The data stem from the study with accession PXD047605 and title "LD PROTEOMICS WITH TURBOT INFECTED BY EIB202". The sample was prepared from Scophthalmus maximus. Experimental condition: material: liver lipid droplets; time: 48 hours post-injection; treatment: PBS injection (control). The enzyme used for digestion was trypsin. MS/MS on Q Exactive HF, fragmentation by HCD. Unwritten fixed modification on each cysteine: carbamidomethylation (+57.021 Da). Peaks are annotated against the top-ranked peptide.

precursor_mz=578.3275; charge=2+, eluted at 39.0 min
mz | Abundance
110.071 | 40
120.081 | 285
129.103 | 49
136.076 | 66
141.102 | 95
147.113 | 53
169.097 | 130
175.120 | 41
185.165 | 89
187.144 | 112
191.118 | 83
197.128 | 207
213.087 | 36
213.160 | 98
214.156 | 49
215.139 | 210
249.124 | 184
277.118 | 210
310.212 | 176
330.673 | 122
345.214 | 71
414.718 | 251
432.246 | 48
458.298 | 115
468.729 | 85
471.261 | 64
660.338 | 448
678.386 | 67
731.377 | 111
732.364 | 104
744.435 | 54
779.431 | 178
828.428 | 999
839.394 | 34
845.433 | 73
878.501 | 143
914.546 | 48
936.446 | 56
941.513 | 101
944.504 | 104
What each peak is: 147.113 is y_1 | 345.214 is y_3 | 432.246 is y_4 | 660.338 is y_6 | 330.673 is y_6^2 | 731.377 is y_7 | 828.428 is y_8 | 414.718 is y_8^2 | 941.513 is y_9 | 471.261 is y_9^2 | 215.139 is b_2 | 129.103 is y_1-H2O | 197.128 is b_2-H2O | 310.212 is b_3-H2O | 187.144 is a_2 | 141.102 is internal PA-CO | 169.097 is internal PA
Sequences that fit:
#1 LTIPAPMSPTK [99%]
Modifications: none; Molecular formula: C52H90N12O15S; Precursor mass error: +3.0 ppm; Matched intensity: 59%; Stretches of unproven order: L1-T2, P6-M7, P9-T10
Probable co-eluting peptide: FEVTGYPTLK/2 at m/z 577.81, with 277.118 is b_2 | 458.298 is y_4 | 678.386 is y_6 | 779.431 is y_7 | 878.501 is y_8